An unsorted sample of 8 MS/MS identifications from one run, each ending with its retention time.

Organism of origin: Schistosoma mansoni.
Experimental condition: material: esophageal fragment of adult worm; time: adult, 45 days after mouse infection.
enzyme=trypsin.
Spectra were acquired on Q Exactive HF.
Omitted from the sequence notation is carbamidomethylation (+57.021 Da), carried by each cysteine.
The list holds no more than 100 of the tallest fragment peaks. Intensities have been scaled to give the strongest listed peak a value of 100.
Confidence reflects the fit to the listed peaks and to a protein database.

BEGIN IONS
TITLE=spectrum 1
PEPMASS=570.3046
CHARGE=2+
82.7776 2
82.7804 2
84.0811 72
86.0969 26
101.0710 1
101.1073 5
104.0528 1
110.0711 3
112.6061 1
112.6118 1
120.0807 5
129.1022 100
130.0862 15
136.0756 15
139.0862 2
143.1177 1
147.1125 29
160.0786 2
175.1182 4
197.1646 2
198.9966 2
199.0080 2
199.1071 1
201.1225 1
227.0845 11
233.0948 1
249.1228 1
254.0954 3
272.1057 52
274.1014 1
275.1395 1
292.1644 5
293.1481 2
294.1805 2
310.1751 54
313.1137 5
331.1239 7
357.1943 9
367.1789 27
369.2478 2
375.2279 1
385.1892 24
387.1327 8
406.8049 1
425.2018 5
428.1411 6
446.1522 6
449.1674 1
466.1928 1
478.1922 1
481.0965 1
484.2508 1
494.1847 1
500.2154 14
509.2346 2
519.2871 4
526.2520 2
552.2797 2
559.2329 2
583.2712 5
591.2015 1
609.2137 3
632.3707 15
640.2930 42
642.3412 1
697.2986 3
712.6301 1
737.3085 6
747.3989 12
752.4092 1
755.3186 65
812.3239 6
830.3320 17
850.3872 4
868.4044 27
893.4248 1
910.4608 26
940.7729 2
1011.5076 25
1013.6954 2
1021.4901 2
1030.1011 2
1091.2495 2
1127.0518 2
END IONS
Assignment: KTYDLSGSIR
ID confidence: 99%
Fragment ions: 84.0811 -> imm K-NH3 | 86.0969 -> imm L/I | 101.1073 -> a(1) | 136.0756 -> imm Y | 175.1182 -> y(1) | 519.2871 -> y(5) | 632.3707 -> y(6) | 747.3989 -> y(7) | 910.4608 -> y(8) | 1011.5076 -> y(9)
Eluted at 31.7 min

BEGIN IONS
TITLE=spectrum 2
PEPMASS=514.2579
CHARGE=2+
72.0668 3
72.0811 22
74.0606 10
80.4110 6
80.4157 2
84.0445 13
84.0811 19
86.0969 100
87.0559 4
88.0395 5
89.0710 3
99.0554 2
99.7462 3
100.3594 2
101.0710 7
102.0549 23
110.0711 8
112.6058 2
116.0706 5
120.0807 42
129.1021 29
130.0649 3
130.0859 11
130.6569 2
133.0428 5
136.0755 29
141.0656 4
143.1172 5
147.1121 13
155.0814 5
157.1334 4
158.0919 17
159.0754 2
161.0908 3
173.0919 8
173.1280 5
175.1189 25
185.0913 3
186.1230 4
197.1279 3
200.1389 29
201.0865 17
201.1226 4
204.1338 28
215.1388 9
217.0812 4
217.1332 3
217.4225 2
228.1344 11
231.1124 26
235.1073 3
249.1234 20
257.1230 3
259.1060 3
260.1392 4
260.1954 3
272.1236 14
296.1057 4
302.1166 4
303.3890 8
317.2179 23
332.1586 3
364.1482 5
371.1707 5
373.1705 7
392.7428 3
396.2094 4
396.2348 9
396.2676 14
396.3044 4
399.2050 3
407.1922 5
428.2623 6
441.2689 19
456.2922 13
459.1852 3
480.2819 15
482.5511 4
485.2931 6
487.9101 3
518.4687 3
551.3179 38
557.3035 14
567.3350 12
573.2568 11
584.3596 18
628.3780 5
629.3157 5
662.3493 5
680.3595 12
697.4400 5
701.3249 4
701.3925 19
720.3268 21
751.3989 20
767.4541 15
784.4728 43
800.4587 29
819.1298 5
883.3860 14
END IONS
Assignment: EFAEAYLGK
ID confidence: 99%
Fragment ions: 84.0445 -> imm E-H2O | 84.0811 -> imm K-NH3 | 86.0969 -> imm L/I | 102.0549 -> a(1) | 120.0807 -> imm F | 129.1021 -> y(1)-H2O | 130.0859 -> y(1)-NH3 | 136.0755 -> imm Y | 147.1121 -> y(1) | 186.1230 -> y(2)-H2O | 204.1338 -> y(2) | 249.1234 -> a(2) | 259.1060 -> b(2)-H2O | 272.1236 -> internal AEA | 317.2179 -> y(3) | 364.1482 -> internal EAY | 459.1852 -> b(4)-H2O | 480.2819 -> y(4) | 551.3179 -> y(5) | 662.3493 -> y(6)-H2O | 680.3595 -> y(6) | 751.3989 -> y(7)
Eluted at 45.1 min

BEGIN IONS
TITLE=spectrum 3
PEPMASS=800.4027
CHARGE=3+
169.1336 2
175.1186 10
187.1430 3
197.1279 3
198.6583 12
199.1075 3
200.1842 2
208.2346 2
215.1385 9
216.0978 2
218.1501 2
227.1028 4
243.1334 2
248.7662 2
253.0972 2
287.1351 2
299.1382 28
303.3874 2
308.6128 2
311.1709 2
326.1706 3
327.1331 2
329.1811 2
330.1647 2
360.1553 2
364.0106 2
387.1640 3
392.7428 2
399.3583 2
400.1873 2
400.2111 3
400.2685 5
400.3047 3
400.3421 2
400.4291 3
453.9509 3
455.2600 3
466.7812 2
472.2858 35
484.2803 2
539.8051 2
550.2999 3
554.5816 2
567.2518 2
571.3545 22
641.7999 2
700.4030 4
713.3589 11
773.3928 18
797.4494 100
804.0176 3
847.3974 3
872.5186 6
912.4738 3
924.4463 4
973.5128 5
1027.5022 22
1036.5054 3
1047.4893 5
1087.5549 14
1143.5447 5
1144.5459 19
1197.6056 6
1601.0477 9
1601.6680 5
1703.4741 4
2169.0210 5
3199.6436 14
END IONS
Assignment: LTLDSTNSQIEGIDDPEVPTVR
ID confidence: 99%
Fragment ions: 175.1186 -> y(1) | 187.1430 -> a(2) | 197.1279 -> b(2)-H2O | 199.1075 -> internal PT | 215.1385 -> b(2) | 216.0978 -> internal TN | 227.1028 -> internal PE | 243.1334 -> internal IE | 311.1709 -> internal SQI-H2O | 326.1706 -> internal PEV | 329.1811 -> internal SQI | 330.1647 -> internal TLD | 455.2600 -> y(4)-NH3 | 472.2858 -> y(4) | 571.3545 -> y(5) | 700.4030 -> y(6) | 797.4494 -> y(7) | 912.4738 -> y(8) | 1027.5022 -> y(9) | 1143.5447 -> y(21)^2+ | 1197.6056 -> y(11)
Eluted at 61.3 min

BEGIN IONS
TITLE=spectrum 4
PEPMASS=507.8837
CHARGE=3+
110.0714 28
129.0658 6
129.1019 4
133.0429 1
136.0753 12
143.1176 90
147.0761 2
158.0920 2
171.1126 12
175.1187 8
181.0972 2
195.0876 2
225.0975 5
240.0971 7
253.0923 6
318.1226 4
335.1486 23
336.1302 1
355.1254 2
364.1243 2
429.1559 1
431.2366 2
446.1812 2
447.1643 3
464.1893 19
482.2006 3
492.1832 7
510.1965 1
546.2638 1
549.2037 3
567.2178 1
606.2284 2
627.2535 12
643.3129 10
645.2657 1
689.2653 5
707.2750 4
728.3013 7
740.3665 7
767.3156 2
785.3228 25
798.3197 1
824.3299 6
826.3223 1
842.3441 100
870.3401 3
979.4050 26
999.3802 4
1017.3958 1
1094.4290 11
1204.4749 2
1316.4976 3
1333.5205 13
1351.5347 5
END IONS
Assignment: GIEQDHGGTYECR
ID confidence: 99%
Fragment ions: 110.0714 -> imm H | 133.0429 -> imm C(cam) | 136.0753 -> imm Y | 143.1176 -> a(2) | 158.0920 -> y(1)-NH3 | 171.1126 -> b(2) | 175.1187 -> y(1) | 195.0876 -> internal HG | 225.0975 -> internal DH-CO | 253.0923 -> internal DH | 318.1226 -> y(2)-NH3 | 335.1486 -> y(2) | 446.1812 -> y(3)-H2O | 447.1643 -> y(3)-NH3 | 464.1893 -> y(3) | 510.1965 -> internal EQDH | 627.2535 -> y(4) | 728.3013 -> y(5) | 767.3156 -> y(6)-H2O | 785.3228 -> y(6) | 824.3299 -> y(7)-H2O | 842.3441 -> y(7) | 979.4050 -> y(8) | 1094.4290 -> y(9) | 1204.4749 -> y(10)-H2O | 1333.5205 -> y(11)-H2O | 1351.5347 -> y(11)
Eluted at 23.0 min

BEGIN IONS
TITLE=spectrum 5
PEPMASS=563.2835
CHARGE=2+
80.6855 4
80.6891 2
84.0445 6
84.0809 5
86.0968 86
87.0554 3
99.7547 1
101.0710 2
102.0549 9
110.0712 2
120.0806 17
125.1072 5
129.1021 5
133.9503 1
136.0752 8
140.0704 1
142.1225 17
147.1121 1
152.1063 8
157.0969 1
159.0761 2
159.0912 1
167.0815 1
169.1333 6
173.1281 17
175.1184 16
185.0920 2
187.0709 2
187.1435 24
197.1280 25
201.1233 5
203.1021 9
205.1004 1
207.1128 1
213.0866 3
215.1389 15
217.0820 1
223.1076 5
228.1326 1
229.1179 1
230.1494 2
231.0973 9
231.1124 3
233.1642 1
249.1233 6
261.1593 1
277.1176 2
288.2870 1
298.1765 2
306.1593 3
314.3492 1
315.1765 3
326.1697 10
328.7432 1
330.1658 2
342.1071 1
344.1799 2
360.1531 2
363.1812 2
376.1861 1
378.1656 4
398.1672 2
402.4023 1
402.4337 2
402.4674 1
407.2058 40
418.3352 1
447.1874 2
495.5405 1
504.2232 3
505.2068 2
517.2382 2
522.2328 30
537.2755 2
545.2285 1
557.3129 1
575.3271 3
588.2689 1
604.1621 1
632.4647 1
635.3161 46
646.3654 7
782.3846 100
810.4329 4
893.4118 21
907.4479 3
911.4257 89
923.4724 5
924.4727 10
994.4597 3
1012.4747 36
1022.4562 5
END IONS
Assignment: LTEFLDTMR
ID confidence: 99%
Fragment ions: 84.0445 -> imm E-H2O | 86.0968 -> imm L/I | 102.0549 -> imm E | 120.0806 -> imm F | 175.1184 -> y(1) | 187.1435 -> a(2) | 197.1280 -> b(2)-H2O | 201.1233 -> internal LD-CO | 203.1021 -> internal TE-CO | 213.0866 -> internal TE-H2O | 215.1389 -> b(2) | 217.0820 -> internal DT | 229.1179 -> internal LD | 231.0973 -> internal TE | 233.1642 -> internal FL-CO | 249.1233 -> internal EF-CO | 261.1593 -> internal FL | 277.1176 -> internal EF | 306.1593 -> y(2) | 326.1697 -> b(3)-H2O | 330.1658 -> internal LDT | 344.1799 -> b(3) | 360.1531 -> internal TEF-H2O | 376.1861 -> internal FLD | 378.1656 -> internal TEF | 407.2058 -> y(3) | 504.2232 -> y(4)-H2O | 505.2068 -> y(4)-NH3 | 522.2328 -> y(4) | 635.3161 -> y(5) | 782.3846 -> y(6) | 893.4118 -> y(7)-H2O | 911.4257 -> y(7) | 994.4597 -> y(8)-H2O | 1012.4747 -> y(8)
Eluted at 53.7 min

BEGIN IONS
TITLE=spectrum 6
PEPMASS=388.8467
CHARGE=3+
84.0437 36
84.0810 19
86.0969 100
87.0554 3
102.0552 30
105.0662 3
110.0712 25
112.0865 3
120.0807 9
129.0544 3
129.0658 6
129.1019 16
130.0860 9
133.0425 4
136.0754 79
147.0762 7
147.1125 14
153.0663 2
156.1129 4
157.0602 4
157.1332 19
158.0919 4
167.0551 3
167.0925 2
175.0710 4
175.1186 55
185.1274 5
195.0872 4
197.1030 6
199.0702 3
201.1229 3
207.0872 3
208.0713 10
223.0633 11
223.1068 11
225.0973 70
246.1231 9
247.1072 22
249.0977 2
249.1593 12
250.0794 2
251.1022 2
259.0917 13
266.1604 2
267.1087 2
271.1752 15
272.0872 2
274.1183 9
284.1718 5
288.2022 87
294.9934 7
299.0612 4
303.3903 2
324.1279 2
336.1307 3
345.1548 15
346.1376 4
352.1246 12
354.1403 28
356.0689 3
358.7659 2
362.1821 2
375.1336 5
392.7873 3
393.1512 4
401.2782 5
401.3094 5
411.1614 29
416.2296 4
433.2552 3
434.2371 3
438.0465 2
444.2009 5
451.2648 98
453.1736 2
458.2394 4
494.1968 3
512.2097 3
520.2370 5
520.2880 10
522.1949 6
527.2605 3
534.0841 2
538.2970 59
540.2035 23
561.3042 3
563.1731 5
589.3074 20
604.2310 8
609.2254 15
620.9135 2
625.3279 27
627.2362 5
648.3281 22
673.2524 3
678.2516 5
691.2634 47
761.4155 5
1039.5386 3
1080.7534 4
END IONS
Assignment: SHEGESSYIR
ID confidence: 99%
Fragment ions: 84.0437 -> imm E-H2O | 86.0969 -> imm L/I | 102.0552 -> imm E | 110.0712 -> imm H | 112.0865 -> imm R-NH3 | 136.0754 -> imm Y | 147.0762 -> internal SS-CO | 157.0602 -> internal SS-H2O | 158.0919 -> y(1)-NH3 | 175.0710 -> internal SS | 175.1186 -> y(1) | 197.1030 -> a(2) | 207.0872 -> b(2)-H2O | 223.1068 -> internal SY-CO | 225.0973 -> b(2) | 249.0977 -> internal HE-H2O | 251.1022 -> internal SY | 267.1087 -> internal HE | 271.1752 -> y(2)-NH3 | 288.2022 -> y(2) | 324.1279 -> internal HEG | 336.1307 -> b(3)-H2O | 354.1403 -> b(3) | 393.1512 -> b(4)-H2O | 411.1614 -> b(4) | 433.2552 -> y(3)-H2O | 434.2371 -> y(3)-NH3 | 451.2648 -> y(3) | 453.1736 -> internal HEGE | 512.2097 -> a(5) | 520.2880 -> y(4)-H2O | 522.1949 -> b(5)-H2O | 538.2970 -> y(4) | 540.2035 -> b(5) | 609.2254 -> b(6)-H2O | 625.3279 -> y(5) | 627.2362 -> b(6)
Eluted at 21.4 min

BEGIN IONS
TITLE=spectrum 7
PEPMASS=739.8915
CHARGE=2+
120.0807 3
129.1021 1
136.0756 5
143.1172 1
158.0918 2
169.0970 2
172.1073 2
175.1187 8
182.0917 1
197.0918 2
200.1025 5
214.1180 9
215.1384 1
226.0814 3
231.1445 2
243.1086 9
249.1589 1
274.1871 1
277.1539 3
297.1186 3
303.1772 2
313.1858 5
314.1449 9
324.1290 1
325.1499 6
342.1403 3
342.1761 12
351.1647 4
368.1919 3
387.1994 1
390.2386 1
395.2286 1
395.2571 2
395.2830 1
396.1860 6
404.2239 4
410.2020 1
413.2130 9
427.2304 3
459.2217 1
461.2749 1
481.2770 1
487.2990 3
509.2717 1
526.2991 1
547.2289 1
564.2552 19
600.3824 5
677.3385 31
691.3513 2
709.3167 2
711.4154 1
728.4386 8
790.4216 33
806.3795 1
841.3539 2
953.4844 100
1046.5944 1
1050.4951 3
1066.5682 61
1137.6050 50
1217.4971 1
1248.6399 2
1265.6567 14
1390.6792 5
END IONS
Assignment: VNQAIYLLCTGAR
ID confidence: 99%
Fragment ions: 136.0756 -> imm Y | 158.0918 -> y(1)-NH3 | 172.1073 -> internal QA-CO | 175.1187 -> y(1) | 197.0918 -> b(2)-NH3 | 200.1025 -> internal QA | 214.1180 -> b(2) | 243.1086 -> internal NQ | 249.1589 -> internal IY-CO | 277.1539 -> internal IY | 303.1772 -> y(3) | 313.1858 -> internal QAI | 314.1449 -> internal NQA | 325.1499 -> b(3)-NH3 | 342.1761 -> b(3) | 387.1994 -> y(4)-NH3 | 390.2386 -> internal IYL | 396.1860 -> b(4)-NH3 | 404.2239 -> y(4) | 413.2130 -> b(4) | 427.2304 -> internal NQAI | 461.2749 -> internal AIYL | 509.2717 -> b(5)-NH3 | 526.2991 -> b(5) | 547.2289 -> y(5)-NH3 | 564.2552 -> y(5) | 677.3385 -> y(6) | 790.4216 -> y(7) | 953.4844 -> y(8) | 1066.5682 -> y(9) | 1137.6050 -> y(10) | 1248.6399 -> y(11)-NH3 | 1265.6567 -> y(11)
Eluted at 55.1 min

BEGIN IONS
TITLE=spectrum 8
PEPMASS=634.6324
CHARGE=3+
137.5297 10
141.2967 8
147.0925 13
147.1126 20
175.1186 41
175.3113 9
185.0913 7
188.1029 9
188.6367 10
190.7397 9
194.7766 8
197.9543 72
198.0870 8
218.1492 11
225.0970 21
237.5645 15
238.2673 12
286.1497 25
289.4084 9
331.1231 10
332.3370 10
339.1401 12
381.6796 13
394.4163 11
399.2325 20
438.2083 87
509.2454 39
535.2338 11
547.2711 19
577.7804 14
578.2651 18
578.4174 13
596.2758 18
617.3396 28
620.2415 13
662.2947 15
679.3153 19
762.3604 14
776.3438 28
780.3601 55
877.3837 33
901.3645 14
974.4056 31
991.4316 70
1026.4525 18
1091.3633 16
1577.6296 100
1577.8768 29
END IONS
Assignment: HSNVASTTINTNDDDVAK
ID confidence: 99%
Fragment ions: 147.1126 -> y(1) | 218.1492 -> y(2) | 225.0970 -> b(2) | 331.1231 -> internal TND | 339.1401 -> b(3) | 438.2083 -> b(4) | 509.2454 -> b(5) | 547.2711 -> y(5) | 578.2651 -> b(6)-H2O | 596.2758 -> b(6) | 662.2947 -> y(6) | 679.3153 -> b(7)-H2O | 776.3438 -> y(7) | 780.3601 -> b(8)-H2O | 877.3837 -> y(8) | 974.4056 -> y(9)-NH3 | 991.4316 -> y(9)
Eluted at 28.5 min